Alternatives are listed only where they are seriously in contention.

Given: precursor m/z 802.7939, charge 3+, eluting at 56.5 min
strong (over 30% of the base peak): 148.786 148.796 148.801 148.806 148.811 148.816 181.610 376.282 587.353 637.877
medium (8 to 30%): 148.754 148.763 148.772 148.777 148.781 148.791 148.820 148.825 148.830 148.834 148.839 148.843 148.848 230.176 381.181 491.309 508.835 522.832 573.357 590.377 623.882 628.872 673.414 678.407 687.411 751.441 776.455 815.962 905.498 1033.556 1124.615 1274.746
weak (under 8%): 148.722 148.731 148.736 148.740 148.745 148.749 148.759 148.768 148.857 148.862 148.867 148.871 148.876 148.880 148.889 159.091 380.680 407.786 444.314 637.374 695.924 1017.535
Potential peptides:
1) [+229.1629]-K[+229.1629]LNTEETVQEWVDK[+229.1629] - 99%
Modified residues: a TMT 6/10/11-plex tag on the N-terminus, a TMT 6/10/11-plex tag on K1 and a TMT 6/10/11-plex tag on K14
Elemental formula: C99[13C]12H179N22[15N]3O33
Monoisotopic mass: 2405.3411 Da
Mass error: +7.8 ppm
Bond coverage: 10 of 13
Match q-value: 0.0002
Protein: Tyrosine--tRNA ligase (tyrS, P0AGK0)
Organism: Escherichia coli
Peak annotations: 159.09 -> imm. W, 376.28 -> y_1, 407.79 -> b_3(2+), 491.31 -> y_2, 522.83 -> b_5(2+), 573.36 -> y_3-NH3, 587.35 -> b_6(2+), 590.38 -> y_3, 628.87 -> b_7-H2O(2+), 637.88 -> b_7(2+), 678.41 -> b_8-H2O(2+), 687.41 -> b_8(2+), 751.44 -> b_9(2+), 776.46 -> y_4, 815.96 -> b_10(2+), 905.50 -> y_5, 1033.56 -> y_6, 1274.75 -> b_7

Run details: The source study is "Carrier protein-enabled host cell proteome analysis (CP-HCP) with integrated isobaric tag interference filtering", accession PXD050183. Sample from Escherichia coli. Recorded for this sample: strain: DH5-alpha; material: cell lysate digest; medium: LB broth. The digest was prepared with trypsin. Peptides were fragmented with HCD and the spectra were recorded on Orbitrap Fusion.